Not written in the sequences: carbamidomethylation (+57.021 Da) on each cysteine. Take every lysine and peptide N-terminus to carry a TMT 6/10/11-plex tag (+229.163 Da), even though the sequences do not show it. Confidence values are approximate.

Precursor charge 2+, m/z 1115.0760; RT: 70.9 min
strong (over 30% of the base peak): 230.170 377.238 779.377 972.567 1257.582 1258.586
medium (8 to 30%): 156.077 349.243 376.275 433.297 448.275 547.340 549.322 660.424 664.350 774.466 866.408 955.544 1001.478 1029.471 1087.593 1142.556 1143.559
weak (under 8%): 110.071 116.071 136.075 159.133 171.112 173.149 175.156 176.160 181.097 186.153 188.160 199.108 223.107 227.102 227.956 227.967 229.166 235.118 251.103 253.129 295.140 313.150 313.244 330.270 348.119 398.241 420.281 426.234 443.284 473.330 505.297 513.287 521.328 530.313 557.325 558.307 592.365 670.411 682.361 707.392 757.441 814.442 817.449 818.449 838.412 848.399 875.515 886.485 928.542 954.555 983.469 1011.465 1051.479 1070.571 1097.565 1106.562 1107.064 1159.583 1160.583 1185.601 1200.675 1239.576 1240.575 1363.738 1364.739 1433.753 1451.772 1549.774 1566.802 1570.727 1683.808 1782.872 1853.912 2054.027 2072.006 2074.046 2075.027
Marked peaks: 230.170 cleaved tag, 972.567 y7, 1258.586 b9 M+1, 779.377 b5, 1257.582 b9, 377.238 b1, 664.350 b4, 433.297 y2, 547.340 y3, 448.275 b2, 866.408 b6, 376.275 y1, 1029.471 b7, 349.243 a1, 955.544 y7-NH3, 660.424 y4, 1143.559 b8 M+1, 1001.478 a7, 774.466 y5, 1087.593 y8, 549.322 b3, 1142.556 b8, 420.281 a2, 136.075 immonium Y, 1240.575 b9-H2O M+1, 1239.576 b9-H2O, 313.150 internal PTN, 875.515 y6, 954.555 y7-H2O, 1200.675 y9, 1107.064 prec-NH3²⁺ M+1, 848.399 b6-H2O, 1011.465 b7-H2O, 295.140 internal PTN-H2O, 199.108 internal PT, 1070.571 y8-NH3, 838.412 a6, 1364.739 y10 M+1, 757.441 y5-NH3, 426.234 internal PTNL, 521.328 a3, 181.097 internal PT-H2O, 530.313 y3-NH3, 1363.738 y10, 1106.562 prec-NH3²⁺, 251.103 internal SY, 1433.753 y11-NH3, 223.107 internal SY-CO, 171.112 internal PT-CO
Shortlist:
1) FATDDSYLDPTNLNGK | 99%
Calculated mass: 2228.1367 Da
Mass error: +0.3 ppm
Intensity explained: 83%
Residues the ladder does not order: none

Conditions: The sample is from Drosophila melanogaster. Sample conditions: material: embryos; time: 18-24 h after egg laying; extract: anti-HA immunoprecipitation; mixed conditions: BRWD3-HA IP and Oregon-R control IP, 3 replicates each. Protease: trypsin. Recorded with HCD fragmentation (instrument: Orbitrap Fusion).